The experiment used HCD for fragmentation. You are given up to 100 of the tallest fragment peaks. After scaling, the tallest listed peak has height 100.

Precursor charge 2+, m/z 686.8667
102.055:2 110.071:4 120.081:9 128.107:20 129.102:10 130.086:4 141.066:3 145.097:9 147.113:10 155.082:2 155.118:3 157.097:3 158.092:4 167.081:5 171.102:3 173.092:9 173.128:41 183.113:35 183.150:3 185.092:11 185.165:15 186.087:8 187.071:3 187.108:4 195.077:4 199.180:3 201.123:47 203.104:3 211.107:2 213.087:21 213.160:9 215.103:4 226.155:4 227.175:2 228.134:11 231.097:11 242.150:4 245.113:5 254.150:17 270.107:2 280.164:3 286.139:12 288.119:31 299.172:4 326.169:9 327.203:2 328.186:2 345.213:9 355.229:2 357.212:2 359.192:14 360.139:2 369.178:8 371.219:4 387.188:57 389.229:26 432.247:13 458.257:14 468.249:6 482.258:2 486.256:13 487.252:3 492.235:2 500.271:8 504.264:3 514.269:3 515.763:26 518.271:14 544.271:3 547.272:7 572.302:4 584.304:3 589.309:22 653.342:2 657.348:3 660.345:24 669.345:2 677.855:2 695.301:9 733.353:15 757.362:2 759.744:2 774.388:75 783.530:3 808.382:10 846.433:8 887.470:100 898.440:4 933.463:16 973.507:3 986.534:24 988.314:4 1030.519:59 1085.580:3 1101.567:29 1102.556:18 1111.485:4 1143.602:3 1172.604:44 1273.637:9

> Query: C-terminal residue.
Residue: glutamine (Q).

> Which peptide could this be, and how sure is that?
VTADVINAAEKLQ[Deamidated] (0.99)

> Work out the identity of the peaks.
102.055 (imm(E)); 158.092 (internal NA-CO); 173.128 (a2); 183.113 (b2-H2O); 186.087 (internal NA); 187.071 (internal AD); 201.123 (b2); 254.150 (b3-H2O); 286.139 (internal ADV); 369.178 (b4-H2O); 387.188 (b4); 389.229 (y3); 458.257 (a5); 468.249 (b5-H2O); 486.256 (b5); 500.271 (y4-H2O); 518.271 (y4); 572.302 (y5-NH3); 589.309 (y5); 660.345 (y6); 677.855 (precursor-H2O^2); 757.362 (y7-NH3); 774.388 (y7); 887.470 (y8); 986.534 (y9); 1101.567 (y10); 1172.604 (y11); 1273.637 (y12)

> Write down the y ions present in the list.
y3, y4, y5, y6, y7, y8, y9, y10, y11 and y12.

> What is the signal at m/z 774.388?
mz=774.388; ion=y7; description=the last 7 residues (NAAEKLQ), charge 1+

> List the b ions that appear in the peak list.
b2, b4 and b5.